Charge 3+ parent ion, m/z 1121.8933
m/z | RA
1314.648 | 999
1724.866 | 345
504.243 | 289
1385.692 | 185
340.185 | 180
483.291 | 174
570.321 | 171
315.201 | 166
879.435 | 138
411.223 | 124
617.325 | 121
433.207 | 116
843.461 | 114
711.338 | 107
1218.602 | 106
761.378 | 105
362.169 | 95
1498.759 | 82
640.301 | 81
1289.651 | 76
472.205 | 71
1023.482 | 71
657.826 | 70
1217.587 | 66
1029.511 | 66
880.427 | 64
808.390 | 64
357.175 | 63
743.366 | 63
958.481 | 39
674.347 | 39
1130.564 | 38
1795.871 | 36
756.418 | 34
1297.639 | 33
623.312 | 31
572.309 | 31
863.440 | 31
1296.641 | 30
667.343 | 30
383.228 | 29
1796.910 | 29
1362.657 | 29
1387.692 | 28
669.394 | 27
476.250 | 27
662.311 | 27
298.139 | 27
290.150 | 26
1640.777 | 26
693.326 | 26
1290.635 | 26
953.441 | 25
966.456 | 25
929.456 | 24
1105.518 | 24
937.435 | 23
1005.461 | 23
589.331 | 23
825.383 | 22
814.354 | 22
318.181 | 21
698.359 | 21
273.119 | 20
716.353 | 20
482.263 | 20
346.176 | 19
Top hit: DVFAALGSPAPAAGASGQAPELAPSTADSSVSPAPAK (near certain, 99%)
Share of listed intensity explained: 76%
Backbone bonds with an ion: 23 of 36
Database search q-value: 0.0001
Protein match: Neural cell adhesion molecule 1 (NCAM1, A0A1D5R867)
Precursor neutral mass: 3362.658 Da
Peak annotations:
mz,ion
273.119,int SGQ
290.150,int FAA
298.139,int APE
315.201,y3
318.181,int VFA
340.185,int PEL
357.175,int APST
362.169,b3
411.223,int APEL
433.207,b4
472.205,int PSTAD
476.250,a5
483.291,y5
504.243,b5
570.321,y6
589.331,a6
617.325,b6
657.826,y14++
669.394,y7
674.347,b7
743.366,b8-H2O
756.418,y8
761.378,b8
843.461,y9
929.456,b10
958.481,y10
1029.511,y11
1130.564,y12
1217.587,y13
1296.641,b15
1297.639,y14-NH3
1314.648,y14
1385.692,y15
1498.759,y16
1724.866,y18
1795.871,y19

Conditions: The study covers Macaca mulatta and Rattus norvegicus. The peptides come from proteins digested with trypsin. Spectra from Q Exactive.